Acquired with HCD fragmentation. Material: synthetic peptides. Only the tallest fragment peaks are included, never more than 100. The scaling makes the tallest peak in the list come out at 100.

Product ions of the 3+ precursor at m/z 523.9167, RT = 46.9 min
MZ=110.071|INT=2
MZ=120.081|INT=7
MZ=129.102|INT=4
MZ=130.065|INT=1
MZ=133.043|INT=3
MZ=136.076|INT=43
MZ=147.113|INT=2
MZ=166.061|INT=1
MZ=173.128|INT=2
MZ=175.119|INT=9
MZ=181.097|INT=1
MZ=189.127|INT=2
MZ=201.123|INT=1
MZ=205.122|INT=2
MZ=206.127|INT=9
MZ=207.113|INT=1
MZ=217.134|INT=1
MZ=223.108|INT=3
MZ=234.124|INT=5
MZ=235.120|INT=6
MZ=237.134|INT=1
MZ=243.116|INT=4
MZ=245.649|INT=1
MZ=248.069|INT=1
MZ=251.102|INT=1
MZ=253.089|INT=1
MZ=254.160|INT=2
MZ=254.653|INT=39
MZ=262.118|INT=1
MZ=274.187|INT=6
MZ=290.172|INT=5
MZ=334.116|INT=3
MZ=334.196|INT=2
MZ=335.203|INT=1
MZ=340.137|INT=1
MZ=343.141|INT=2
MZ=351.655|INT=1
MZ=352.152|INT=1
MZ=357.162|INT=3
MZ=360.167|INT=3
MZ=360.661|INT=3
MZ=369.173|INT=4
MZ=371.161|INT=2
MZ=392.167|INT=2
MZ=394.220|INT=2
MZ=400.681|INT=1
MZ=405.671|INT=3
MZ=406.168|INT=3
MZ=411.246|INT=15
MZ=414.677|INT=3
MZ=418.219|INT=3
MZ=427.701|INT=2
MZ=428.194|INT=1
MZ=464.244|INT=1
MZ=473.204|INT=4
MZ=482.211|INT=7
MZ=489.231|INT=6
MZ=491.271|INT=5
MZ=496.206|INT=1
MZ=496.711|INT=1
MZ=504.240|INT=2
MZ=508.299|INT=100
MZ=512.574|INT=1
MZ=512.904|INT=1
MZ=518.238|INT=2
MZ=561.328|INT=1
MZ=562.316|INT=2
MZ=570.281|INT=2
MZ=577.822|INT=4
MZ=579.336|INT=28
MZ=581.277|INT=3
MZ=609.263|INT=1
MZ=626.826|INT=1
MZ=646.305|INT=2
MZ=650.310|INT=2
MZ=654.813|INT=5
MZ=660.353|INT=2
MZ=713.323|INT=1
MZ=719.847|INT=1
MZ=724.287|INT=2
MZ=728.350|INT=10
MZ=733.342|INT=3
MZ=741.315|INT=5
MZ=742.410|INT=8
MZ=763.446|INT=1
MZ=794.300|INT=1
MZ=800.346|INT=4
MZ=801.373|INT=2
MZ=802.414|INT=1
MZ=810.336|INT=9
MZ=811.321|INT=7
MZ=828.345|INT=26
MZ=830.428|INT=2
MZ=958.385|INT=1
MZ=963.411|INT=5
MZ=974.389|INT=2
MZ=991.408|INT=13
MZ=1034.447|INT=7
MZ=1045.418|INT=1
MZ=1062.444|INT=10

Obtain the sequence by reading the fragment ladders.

For the precursor at m/z 523.9167 in charge state 3+, the neutral mass is 1568.728 Da.

y series read C-terminus first; origin at water plus a proton (19.018):
y1 175.119: +156.101 = R
y2 274.187: +99.068 = V
y3 411.246: +137.059 = H
y4 508.299: +97.053 = P
y5 579.336: +71.037 = A
Whole peptide (MH+) minus the last y ion: 990.40 = unidentified residues

b series, N-terminal residue first, counted from a proton (1.007):
b2 262.118: +261.111 = a gap (could be F + N, in either order)
b3 418.219: +156.101 = R
b4 581.277: +163.058 = Y
b5 741.315: +160.038 = C(+57.02)
b6 828.345: +87.030 = S
b7 991.408: +163.063 = Y
b8 1062.444: +71.036 = A

Combined: [261.111 Da]RYC(cam)SYAPHVR. These steps give only the mass of each gap.

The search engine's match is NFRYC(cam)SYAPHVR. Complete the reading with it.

NF weighs 261.111, for the gap of 261.111.
Calculated mass 1568.731 Da; observed 1568.728 Da.

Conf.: 0.99
Assigned peaks:
mz,ion
508.299,y4
136.076,immonium Y
254.653,y4++
579.336,y5
828.345,b6
411.246,y3
991.408,b7
1062.444,b8
728.350,y11++
810.336,b6-H2O
206.127,y3++
175.119,y1
1034.447,a8
811.321,b6-NH3
120.081,immonium F
274.187,y2
235.120,internal-PH
290.172,y5++
741.315,b5
963.411,a7
654.813,y10++
491.271,y4-NH3
234.124,a2
800.346,a6
414.677,b6++
581.277,b4
223.108,internal-SY-CO
418.219,b3
133.043,immonium C(cam)
405.671,b6-H2O++
518.238,precursor-NH3+++
974.389,b7-NH3
394.220,y3-NH3
371.161,b5++
724.287,b5-NH3
110.071,immonium H
646.305,y10-NH3++
1045.418,b8-NH3
251.102,internal-SY
713.323,a5
262.118,b2
496.206,b7++
248.069,internal-C(cam)S
237.134,internal-HV